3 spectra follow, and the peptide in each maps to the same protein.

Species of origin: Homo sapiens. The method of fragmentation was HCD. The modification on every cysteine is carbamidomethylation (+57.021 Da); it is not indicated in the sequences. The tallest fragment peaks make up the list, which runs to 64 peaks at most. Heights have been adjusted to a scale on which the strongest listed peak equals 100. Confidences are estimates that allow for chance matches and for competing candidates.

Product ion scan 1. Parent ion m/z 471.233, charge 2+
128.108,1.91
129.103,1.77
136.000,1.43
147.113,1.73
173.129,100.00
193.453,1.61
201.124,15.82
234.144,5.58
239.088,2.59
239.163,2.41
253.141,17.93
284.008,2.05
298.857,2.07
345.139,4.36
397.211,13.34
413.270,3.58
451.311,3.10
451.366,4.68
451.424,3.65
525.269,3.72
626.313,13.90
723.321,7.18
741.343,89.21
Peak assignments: a2+ 173.129 | y6+ 741.343 | b2+ 201.124 | y5+ 626.313 | y3+ 397.211 | y6-H2O+ 723.321 | y2+ 234.144 | int. DTQ 345.139 | y4+ 525.269 | y1-H2O+ 129.103 | y1+ 147.113
Best hit: SLDTQYSK [near certain]

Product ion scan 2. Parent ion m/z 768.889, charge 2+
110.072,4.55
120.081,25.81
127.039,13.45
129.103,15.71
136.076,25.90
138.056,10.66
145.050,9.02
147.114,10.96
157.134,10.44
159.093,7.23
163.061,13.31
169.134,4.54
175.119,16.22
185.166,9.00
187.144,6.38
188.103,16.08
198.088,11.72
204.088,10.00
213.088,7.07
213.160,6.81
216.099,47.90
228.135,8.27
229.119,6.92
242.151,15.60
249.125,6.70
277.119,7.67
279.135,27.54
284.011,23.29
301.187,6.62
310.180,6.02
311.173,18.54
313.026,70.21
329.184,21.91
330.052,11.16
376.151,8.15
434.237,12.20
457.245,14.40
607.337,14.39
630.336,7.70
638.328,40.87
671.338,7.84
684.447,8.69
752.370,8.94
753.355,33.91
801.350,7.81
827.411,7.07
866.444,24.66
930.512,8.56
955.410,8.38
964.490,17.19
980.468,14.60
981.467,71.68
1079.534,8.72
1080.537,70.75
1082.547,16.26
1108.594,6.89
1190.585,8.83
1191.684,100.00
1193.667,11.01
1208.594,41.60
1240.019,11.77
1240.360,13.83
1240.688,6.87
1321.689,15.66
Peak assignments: y9+ 981.467 | y10+ 1080.537 | b2+ 216.099 | y11+ 1208.594 | y6+ 638.328 | y7+ 753.355 | immonium F 120.081 | y8+ 866.444 | b3+ 329.184 | b3-H2O+ 311.173 | y1+ 175.119 | a2+ 188.103 | y12+ 1321.689 | int. LQ 242.151 | b4+ 457.245 | y4+ 434.237 | b2-H2O+ 198.088 | y11-H2O+ 1190.585 | int. QV 228.135 | b6+ 671.338 | int. DI 229.119 | int. FT 249.125 | a3+ 301.187
Best hit: NTLQVDIN(deam)GFTTGR [near certain]

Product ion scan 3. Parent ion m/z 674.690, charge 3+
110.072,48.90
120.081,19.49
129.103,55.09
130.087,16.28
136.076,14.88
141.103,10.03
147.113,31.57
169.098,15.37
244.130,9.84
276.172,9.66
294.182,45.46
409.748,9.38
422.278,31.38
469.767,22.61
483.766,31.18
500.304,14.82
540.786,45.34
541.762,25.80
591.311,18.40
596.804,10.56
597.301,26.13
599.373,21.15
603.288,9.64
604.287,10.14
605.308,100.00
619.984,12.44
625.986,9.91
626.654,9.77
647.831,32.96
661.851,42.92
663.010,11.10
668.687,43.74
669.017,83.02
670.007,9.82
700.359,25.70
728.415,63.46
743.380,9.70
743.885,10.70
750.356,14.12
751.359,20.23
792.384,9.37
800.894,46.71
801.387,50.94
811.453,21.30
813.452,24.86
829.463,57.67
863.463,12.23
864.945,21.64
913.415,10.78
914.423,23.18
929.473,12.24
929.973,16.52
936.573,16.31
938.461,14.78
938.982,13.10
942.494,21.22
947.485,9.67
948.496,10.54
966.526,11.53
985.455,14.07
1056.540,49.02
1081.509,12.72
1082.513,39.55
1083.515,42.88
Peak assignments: b10++ 605.308 | parent-NH3+++ 669.017 | b6+ 728.415 | b7+ 829.463 | y1-H2O+ 129.103 | y8+ 1056.540 | immonium H 110.072 | b13++ 800.894 | y2+ 294.182 | b9++ 540.786 | parent-H2O+++ 668.687 | b11++ 661.851 | y10++ 647.831 | y1+ 147.113 | y3+ 422.278 | b8++ 483.766 | y9++ 597.301 | y6+ 813.452 | b14++ 864.945 | b7-H2O+ 811.453 | y7+ 942.494 | b5+ 599.373 | immonium F 120.081 | b15-NH3++ 929.973 | y1-NH3+ 130.087 | immonium Y 136.076 | b4+ 500.304 | b15-H2O++ 929.473 | b8+ 966.526 | b12++ iso1 743.885 | int. DK 244.130 | b12++ 743.380 | y2-H2O+ 276.172 | b13-NH3++ 792.384
Best hit: RVLMVETHNEIYDKFK [near certain]

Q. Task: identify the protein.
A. Transforming growth factor beta-1 proprotein (TGFB1, P01137).

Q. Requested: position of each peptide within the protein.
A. RVLMVETHNEIYDKFK (110-125), NTLQVDINGFTTGR (230-243), SLDTQYSK (331-338).

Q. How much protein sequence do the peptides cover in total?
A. Out of 390 residues, 38; that is 10%.